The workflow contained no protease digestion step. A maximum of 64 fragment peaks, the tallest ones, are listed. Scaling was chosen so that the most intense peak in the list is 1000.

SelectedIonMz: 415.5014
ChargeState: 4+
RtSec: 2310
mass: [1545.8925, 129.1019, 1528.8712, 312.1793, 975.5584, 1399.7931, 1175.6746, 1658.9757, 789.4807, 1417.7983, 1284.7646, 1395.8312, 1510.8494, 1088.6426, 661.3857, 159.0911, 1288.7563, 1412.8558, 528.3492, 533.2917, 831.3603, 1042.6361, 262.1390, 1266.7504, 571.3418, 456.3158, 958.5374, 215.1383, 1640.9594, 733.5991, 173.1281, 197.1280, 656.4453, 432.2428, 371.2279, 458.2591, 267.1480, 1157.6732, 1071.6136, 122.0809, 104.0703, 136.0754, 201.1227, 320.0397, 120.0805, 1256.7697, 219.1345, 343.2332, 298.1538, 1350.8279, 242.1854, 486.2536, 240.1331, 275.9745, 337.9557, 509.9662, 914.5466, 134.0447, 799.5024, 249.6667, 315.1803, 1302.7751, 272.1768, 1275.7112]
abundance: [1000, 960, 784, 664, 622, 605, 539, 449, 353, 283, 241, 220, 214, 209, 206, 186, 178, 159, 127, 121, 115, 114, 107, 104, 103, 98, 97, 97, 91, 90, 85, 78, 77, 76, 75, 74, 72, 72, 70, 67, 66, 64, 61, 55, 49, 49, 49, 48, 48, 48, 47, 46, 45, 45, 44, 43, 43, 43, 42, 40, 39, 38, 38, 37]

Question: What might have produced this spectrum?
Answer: IKEISLWKKTGLKD
Confidence: 0.99
Alternative assignments: nothing close

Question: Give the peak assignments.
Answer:
y1 134.04
imm(W) 159.09
internal IS-CO 173.13
internal IS 201.12
b2 242.19
y2 262.14
y5^2+ 267.15
internal WK 315.18
a3 343.23
b3 371.23
y4 432.24
internal KEIS 458.26
y5 533.29
b5 571.34
y6 661.39
y7 789.48
y8-NH3 958.54
y8 975.56
y9-NH3 1071.61
y9 1088.64
y10-H2O 1157.67
y10 1175.67
a11 1256.77
b11-H2O 1266.75
b11 1284.76
y11 1288.76
y12-H2O 1399.79
y12 1417.80
y13-NH3 1528.87
y13 1545.89
parent 1658.98